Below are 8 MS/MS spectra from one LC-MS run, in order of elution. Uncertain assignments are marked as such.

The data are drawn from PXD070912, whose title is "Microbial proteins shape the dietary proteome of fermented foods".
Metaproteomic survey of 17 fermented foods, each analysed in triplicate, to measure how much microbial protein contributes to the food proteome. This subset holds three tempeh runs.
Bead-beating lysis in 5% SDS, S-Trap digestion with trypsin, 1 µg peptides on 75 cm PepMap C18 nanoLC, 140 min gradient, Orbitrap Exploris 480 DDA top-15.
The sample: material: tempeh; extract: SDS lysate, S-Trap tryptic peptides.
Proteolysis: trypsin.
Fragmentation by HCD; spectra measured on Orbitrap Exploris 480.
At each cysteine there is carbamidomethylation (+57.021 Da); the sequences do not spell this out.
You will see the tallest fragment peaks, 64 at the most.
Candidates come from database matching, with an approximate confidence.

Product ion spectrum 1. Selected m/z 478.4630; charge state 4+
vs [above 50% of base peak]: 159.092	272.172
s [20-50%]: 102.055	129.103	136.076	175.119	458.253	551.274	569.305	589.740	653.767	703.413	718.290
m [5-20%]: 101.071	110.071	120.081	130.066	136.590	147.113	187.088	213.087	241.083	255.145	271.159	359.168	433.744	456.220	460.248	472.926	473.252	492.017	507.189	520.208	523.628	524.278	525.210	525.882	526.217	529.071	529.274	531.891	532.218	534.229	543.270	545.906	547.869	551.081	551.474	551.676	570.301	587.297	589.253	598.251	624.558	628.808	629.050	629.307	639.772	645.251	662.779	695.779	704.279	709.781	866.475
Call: EEEHEQREEQEWPR
Match confidence: fairly confident, 90%
Precursor mass error: +2.0 ppm | Intensity explained: 51% | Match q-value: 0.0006
Marked peaks:
175.119 y1
272.172 y2
136.590 y2++
458.253 y3
587.297 y4
629.307 y9++
534.229 b8++
662.779 b10++
255.145 y2-NH3
241.083 b2-H2O
507.189 b4-H2O
525.210 b8-H2O++
589.740 b9-H2O++
653.767 b10-H2O++
718.290 b11-H2O++
102.055 a1
551.274 int. HEQR
101.071 imm Q
110.071 imm H
159.092 imm W

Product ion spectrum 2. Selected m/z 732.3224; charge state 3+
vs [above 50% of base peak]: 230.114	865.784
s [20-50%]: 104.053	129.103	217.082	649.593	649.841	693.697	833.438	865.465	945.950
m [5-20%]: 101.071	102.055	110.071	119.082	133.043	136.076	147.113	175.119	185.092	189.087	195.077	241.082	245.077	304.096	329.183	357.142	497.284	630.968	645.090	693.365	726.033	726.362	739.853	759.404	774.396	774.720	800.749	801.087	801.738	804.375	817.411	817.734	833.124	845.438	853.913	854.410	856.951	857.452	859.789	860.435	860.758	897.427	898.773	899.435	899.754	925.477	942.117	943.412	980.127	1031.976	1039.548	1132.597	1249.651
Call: ESSSEDDSSSEDEPAKKPAAK as its M+1 isotope
Match confidence: doubtful, 35%
Alternatives: MSNRVHERSMGMEEEGSTK [doubtful, 20%]
Marked peaks (best match):
147.113 y1
945.950 y18++
217.082 b2
129.103 y1-H2O
102.055 a1
189.087 a2

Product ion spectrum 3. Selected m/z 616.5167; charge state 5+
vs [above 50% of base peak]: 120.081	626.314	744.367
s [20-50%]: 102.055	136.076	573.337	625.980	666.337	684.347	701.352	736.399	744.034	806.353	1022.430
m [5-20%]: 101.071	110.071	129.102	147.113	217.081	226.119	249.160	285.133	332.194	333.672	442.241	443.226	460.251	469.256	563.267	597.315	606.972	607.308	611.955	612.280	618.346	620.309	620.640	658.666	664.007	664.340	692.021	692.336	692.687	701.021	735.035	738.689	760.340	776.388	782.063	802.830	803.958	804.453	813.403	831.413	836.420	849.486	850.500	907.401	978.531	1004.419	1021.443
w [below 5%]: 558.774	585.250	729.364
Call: CTLNRNALRRPSYTN(+0.98)GPQEIYIQQGK
Match confidence: doubtful, 35%
Alternatives: CTLNRN(+0.98)ALRRPSYTNGPQEIYIQQGK [doubtful, 30%]; CTLN(+0.98)RNALRRPSYTNGPQEIYIQQGK [doubtful, 20%]
Marked peaks (best match):
147.113 y1
332.194 y3
460.251 y4
573.337 y5
736.399 y6
849.486 y7
978.531 y8
606.972 b15+++
625.980 b16+++
701.021 b18+++
744.034 b19+++
129.102 y1-H2O
442.241 y4-H2O
443.226 y4-NH3
101.071 imm Q
102.055 imm E
136.076 imm Y
607.308 b15+++ 13C

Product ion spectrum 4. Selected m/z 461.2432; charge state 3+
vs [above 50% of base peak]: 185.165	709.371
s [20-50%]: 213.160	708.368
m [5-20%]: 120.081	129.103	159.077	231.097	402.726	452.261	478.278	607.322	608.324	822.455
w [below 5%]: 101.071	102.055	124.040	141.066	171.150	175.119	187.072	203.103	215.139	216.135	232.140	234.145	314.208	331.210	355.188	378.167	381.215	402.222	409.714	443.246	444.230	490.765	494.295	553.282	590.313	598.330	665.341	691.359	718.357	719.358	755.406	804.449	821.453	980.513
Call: GESKPQFNIFSK
Match confidence: fairly confident, 90%
Precursor mass error: +2.9 ppm | Intensity explained: 13% | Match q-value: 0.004
Marked peaks:
234.145 y2
381.215 y3
494.295 y4
755.406 y6
980.513 y8
490.765 y8++
598.330 y10++
187.072 b2
129.103 y1-H2O
216.135 y2-H2O
159.077 a2
691.359 prec++
101.071 imm Q
102.055 imm E
120.081 imm F

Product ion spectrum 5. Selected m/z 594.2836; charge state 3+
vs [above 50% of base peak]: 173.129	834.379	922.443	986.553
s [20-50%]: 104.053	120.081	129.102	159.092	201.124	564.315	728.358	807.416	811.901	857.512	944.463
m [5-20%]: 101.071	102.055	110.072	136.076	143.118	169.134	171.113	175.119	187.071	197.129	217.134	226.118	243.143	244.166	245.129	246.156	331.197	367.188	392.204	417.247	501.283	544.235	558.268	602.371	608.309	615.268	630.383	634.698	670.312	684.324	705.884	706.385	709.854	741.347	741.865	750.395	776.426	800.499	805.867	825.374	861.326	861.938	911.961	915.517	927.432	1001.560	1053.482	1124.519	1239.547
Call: IGENKDAMDWWFRL
Match confidence: leaning, 75%
Marked peaks:
807.416 y5
922.443 y6
1053.482 y7
1124.519 y8
1239.547 y9
684.324 y10++
741.347 y11++
805.867 y12++
834.379 y13++
171.113 b2
728.358 b7
825.374 b13++
143.118 a2
102.055 imm E
104.053 imm M
120.081 imm F
159.092 imm W

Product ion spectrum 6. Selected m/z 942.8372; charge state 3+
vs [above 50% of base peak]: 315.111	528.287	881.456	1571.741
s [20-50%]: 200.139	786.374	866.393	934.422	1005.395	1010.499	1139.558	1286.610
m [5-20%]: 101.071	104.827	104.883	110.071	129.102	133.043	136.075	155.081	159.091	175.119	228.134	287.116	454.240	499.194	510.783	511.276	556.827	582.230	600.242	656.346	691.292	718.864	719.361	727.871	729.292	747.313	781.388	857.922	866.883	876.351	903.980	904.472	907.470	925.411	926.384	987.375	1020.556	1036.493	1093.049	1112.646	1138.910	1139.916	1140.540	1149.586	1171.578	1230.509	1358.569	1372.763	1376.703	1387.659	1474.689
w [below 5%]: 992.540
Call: TLNRN(+0.98)GLHLPSYSPYPQMIIVVQGK
Match confidence: tentative, 45%
Alternatives: TLN(+0.98)RNGLHLPSYSPYPQMIIVVQGK [doubtful, 10%]
Marked peaks (best match):
1112.646 y10
556.827 y10++
1372.763 y12
903.980 y16++
907.470 b8
454.240 b8++
1020.556 b9
510.783 b9++
727.871 b13++
857.922 b15++
129.102 y1-H2O
718.864 b13-H2O++
719.361 b13-NH3++
101.071 imm Q
110.071 imm H
136.075 imm Y

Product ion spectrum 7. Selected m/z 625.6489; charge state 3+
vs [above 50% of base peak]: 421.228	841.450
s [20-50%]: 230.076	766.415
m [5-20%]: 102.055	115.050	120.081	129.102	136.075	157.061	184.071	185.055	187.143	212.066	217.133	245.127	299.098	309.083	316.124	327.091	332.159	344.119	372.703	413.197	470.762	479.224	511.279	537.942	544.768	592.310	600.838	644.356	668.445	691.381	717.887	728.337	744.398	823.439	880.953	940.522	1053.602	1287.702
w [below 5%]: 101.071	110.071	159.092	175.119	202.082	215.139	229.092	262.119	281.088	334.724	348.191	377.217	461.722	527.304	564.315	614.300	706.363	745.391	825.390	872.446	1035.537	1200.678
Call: NN(+0.98)NPFSFLVPPKESQR
Match confidence: tentative, 55%
Alternatives: NNN(+0.98)PFSFLVPPKESQR [doubtful, 35%]; N(+0.98)NNPFSFLVPPKESQR [doubtful, 10%]
Marked peaks (best match):
175.119 y1
744.398 y6
372.703 y6++
841.450 y7
421.228 y7++
940.522 y8
470.762 y8++
1053.602 y9
527.304 y9++
1200.678 y10
600.838 y10++
1287.702 y11
644.356 y11++
717.887 y12++
766.415 y13++
511.279 y13+++
823.439 y14++
880.953 y15++
230.076 b2
344.119 b3
212.066 b2-H2O
327.091 b3-NH3
202.082 a2
316.124 a3
217.133 int. PF-CO
245.127 int. PF
332.159 int. PFS
348.191 int. SFL
592.310 int. PFSFL
691.381 int. PFSFLV
101.071 imm Q
102.055 imm E
120.081 imm F

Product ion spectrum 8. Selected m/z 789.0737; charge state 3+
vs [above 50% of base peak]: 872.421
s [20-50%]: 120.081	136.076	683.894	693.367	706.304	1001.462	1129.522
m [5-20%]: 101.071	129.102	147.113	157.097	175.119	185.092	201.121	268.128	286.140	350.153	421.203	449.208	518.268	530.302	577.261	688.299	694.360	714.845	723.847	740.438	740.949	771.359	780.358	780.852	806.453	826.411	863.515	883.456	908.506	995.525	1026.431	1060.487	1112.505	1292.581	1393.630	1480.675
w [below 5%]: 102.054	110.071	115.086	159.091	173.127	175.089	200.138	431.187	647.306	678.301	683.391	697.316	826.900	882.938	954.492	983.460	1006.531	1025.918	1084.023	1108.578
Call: AMFVPHYTLNANSIIYALNGR
Match confidence: fairly confident, 90%
Precursor mass error: -2.4 ppm | Intensity explained: 18% | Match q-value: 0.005
Marked peaks:
175.119 y1
530.302 y5
693.367 y6
806.453 y7
350.153 b3
723.847 b13++
714.845 b13-H2O++
175.089 a2
110.071 imm H
120.081 imm F
136.076 imm Y